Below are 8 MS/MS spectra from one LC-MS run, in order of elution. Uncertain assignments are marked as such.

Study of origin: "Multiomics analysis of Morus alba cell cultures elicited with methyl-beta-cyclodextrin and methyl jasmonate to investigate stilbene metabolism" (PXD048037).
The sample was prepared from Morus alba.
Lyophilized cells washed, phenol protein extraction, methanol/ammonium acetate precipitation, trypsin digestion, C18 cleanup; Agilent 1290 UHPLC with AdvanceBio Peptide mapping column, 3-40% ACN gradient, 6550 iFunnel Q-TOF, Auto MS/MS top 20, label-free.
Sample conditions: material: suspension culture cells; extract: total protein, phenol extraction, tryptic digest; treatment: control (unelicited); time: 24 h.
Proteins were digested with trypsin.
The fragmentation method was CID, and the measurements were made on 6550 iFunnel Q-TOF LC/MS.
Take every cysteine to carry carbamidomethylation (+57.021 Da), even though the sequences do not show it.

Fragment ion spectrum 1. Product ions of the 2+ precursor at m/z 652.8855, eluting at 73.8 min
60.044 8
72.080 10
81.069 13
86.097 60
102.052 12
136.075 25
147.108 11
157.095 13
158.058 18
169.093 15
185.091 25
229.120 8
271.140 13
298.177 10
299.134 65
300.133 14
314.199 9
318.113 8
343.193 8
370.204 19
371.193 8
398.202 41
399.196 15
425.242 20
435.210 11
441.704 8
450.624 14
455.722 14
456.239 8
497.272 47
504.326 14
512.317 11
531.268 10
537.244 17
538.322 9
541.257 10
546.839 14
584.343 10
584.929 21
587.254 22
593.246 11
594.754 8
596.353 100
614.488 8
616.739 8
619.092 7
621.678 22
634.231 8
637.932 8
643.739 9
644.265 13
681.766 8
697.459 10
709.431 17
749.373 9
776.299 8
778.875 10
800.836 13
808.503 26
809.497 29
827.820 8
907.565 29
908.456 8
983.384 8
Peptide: [+27.9949]-GVNVVVIPAGVPR
Match probability: 40%
Other contenders: none close
Observed mass: 1303.756 Da
Fragment matches:
* 596.353 = y6
* 808.503 = y8
* 907.565 = y9
* 185.091 = b2
* 299.134 = b3
* 398.202 = b4
* 497.272 = b5
* 709.431 = b7
* 157.095 = a2
* 271.140 = a3
* 72.080 = imm V
* 86.097 = imm L/I

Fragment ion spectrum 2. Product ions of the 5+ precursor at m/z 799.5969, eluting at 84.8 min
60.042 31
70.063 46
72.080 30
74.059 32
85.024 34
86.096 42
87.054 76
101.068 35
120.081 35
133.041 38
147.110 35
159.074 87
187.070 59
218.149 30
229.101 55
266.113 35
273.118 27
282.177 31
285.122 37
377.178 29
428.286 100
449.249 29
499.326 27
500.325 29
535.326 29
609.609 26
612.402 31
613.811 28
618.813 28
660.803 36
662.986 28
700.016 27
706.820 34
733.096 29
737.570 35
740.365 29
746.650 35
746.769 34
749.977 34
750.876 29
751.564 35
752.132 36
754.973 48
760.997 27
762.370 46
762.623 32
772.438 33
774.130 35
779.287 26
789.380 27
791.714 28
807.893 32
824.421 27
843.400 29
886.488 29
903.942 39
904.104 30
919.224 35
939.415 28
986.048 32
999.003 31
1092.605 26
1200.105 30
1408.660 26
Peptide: DAPM[+15.9949]FVVGVNEHEYKPELNVVSNASCTTNCLAPLAK selected as M+3
Match probability: 65%
Other contenders: DAPM[+15.9949]FVVGVNEHEYKPELNVVSN[+0.9840]ASCTTNCLAPLAK selected as M+2, probability 5%; DAPM[+15.9949]FVVGVNEHEYKPELN[+0.9840]VVSNASCTTNCLAPLAK selected as M+2, probability 5%; DAPM[+15.9949]FVVGVN[+0.9840]EHEYKPELNVVSNASCTTNCLAPLAK selected as M+2, probability 5%
Observed mass: 3992.948 Da (M+3 peak)
Fragment matches for the first candidate:
* 147.110 = y1
* 74.059 = y1++
* 218.149 = y2
* 428.286 = y4
* 499.326 = y5
* 612.402 = y6
* 772.438 = y7
* 886.488 = y8
* 187.070 = b2
* 762.370 = b20+++
* 266.113 = b3-H2O
* 159.074 = a2
* 273.118 = SNA internal
* 70.063 = imm P
* 72.080 = imm V
* 86.096 = imm L/I
* 87.054 = imm N
* 120.081 = imm F
* 133.041 = imm C(cam)
* 500.325 = y5 iso1

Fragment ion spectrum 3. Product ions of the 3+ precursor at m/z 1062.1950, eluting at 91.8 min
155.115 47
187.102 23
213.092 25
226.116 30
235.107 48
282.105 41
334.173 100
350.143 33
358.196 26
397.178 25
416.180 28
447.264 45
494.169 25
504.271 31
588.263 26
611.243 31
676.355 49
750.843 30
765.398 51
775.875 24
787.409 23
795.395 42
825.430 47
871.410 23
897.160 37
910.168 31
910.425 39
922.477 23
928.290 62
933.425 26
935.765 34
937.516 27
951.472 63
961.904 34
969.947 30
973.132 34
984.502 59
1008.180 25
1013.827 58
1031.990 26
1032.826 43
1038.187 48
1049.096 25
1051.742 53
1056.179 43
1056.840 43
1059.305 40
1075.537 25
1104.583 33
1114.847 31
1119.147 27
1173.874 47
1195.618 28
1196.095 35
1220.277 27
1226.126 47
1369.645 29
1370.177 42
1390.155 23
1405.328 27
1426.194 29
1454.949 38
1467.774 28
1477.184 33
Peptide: YAVICQENGLVPIVEPEILVDGPHDIEK with a calcium ion in place of two protons (+37.947 Da); the site is not settled
Match probability: 40%
Other contenders: none close
Observed mass: 3183.563 Da
Fragment matches:
* 504.271 = y4
* 795.395 = y7
* 910.425 = y8
* 1075.537 = y19++
* 1369.645 = y24++
* 1426.194 = y25++
* 235.107 = b2
* 334.173 = b3
* 447.264 = b4
* 1104.583 = y10-H2O
* 1390.155 = b25-NH3++
* 1056.179 = prec-H2O+++
* 350.143 = PHD internal

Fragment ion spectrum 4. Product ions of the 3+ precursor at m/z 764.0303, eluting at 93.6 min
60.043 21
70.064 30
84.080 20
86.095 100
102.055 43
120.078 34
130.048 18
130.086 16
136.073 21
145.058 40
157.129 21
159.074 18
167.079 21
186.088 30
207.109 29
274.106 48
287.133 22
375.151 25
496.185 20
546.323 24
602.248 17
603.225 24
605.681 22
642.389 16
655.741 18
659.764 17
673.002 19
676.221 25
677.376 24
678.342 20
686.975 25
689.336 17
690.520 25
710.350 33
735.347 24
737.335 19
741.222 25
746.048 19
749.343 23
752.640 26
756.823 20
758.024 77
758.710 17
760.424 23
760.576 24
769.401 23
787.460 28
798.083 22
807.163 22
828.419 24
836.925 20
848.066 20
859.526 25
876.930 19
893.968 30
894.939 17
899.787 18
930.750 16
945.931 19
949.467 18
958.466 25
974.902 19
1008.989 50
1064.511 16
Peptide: unassigned
Observed mass: 2289.069 Da

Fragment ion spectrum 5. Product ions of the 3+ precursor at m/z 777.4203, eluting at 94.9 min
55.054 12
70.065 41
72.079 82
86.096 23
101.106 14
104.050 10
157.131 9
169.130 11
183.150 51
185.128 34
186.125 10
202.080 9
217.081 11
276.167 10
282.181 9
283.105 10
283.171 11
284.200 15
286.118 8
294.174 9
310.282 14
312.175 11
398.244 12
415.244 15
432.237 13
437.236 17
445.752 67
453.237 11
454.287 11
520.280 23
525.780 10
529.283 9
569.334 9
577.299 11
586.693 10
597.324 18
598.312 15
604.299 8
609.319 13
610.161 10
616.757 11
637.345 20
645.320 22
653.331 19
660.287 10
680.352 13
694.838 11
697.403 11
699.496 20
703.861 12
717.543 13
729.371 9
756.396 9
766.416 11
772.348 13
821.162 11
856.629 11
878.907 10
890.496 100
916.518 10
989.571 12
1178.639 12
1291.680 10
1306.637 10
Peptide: ALVNMISNPVNSTVPIASEVFK
Match probability: 90%
Other contenders: none close
Molecular formula: C104H172N26O32S
Theoretical neutral mass: 2329.2352 Da
Precursor error: +1.7 ppm
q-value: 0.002
Observed mass: 2329.239 Da
Cleavage: one end was not made by the enzyme
Fragment matches:
* 609.319 = y5
* 680.352 = y6
* 890.496 = y8
* 445.752 = y8++
* 989.571 = y9
* 1291.680 = y12
* 185.128 = b2
* 284.200 = b3
* 398.244 = b4
* 529.283 = b5
* 437.236 = y8-NH3++
* 637.345 = y12-H2O++
* 157.131 = a2
* 202.080 = SN internal
* 217.081 = SE internal
* 282.181 = PIA internal
* 597.324 = PIASEV internal
* 70.065 = imm P
* 72.079 = imm V
* 86.096 = imm L/I
* 101.106 = imm K
* 104.050 = imm M

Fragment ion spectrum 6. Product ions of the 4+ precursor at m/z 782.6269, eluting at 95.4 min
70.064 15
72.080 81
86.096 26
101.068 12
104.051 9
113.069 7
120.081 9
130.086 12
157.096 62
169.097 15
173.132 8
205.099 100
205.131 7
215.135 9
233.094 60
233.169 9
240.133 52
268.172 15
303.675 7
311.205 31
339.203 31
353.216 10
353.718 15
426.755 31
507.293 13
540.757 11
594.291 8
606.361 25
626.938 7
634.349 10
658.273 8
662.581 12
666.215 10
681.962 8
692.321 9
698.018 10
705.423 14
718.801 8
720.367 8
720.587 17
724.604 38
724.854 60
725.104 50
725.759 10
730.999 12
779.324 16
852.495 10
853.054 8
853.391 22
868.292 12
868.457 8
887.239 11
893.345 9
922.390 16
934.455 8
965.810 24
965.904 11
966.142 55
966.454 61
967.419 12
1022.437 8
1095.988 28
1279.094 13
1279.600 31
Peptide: TMPAAVPAVVFLSGGQSEEEATLNLNAMNK and a calcium ion in place of two protons (+37.947 Da), position not fixed by the fragments
Match probability: 40%
Other contenders: none close
Observed mass: 3126.478 Da
Fragment matches:
* 922.390 = y17++
* 965.904 = y18++
* 1022.437 = y19++
* 1095.988 = y20++
* 1279.094 = y24++
* 233.094 = b2
* 130.086 = y1-NH3
* 205.099 = a2
* 240.133 = PAA internal
* 339.203 = PAAV internal
* 507.293 = PAAVPA internal
* 70.064 = imm P
* 72.080 = imm V
* 86.096 = imm L/I
* 104.051 = imm M
* 120.081 = imm F
* 1279.600 = y24++ iso1

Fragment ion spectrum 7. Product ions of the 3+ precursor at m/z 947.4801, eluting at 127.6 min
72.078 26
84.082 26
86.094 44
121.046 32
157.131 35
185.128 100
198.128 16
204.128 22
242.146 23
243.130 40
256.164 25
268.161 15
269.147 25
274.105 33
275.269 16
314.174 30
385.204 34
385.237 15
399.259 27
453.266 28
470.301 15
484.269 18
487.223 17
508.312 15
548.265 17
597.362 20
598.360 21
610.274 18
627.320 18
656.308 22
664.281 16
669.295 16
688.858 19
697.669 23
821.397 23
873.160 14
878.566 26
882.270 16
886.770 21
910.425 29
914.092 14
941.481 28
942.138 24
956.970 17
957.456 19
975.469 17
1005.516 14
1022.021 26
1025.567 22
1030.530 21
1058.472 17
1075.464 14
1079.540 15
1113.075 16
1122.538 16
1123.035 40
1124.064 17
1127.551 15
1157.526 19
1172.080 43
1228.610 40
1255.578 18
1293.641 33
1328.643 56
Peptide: unassigned
Observed mass: 2839.418 Da

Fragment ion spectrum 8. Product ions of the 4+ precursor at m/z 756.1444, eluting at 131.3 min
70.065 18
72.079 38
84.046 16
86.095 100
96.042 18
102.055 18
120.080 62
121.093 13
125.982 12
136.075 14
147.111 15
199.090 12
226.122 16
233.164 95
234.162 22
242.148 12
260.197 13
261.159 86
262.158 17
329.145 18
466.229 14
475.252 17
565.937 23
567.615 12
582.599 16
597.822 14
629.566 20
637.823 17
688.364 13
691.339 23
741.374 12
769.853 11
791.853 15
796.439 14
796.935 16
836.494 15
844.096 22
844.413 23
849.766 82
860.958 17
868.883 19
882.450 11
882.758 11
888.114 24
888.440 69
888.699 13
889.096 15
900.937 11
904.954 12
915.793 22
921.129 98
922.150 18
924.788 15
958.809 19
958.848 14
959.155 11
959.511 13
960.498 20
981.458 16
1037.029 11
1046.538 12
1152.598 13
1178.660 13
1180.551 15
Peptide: FLVDPQTEGIILIGEIGGTAEEDAAALIK and a potassium ion in place of a proton (+37.956 Da), position not fixed by the fragments
Match probability: 40%
Other contenders: none close
Observed mass: 3020.548 Da
Fragment matches:
* 147.111 = y1
* 260.197 = y2
* 959.511 = y9
* 904.954 = y18++
* 1046.538 = y21++
* 261.159 = b2
* 475.252 = b4
* 1152.598 = y23-H2O++
* 233.164 = a2
* 329.145 = DAAA internal
* 70.065 = imm P
* 72.079 = imm V
* 86.095 = imm L/I
* 102.055 = imm E
* 120.080 = imm F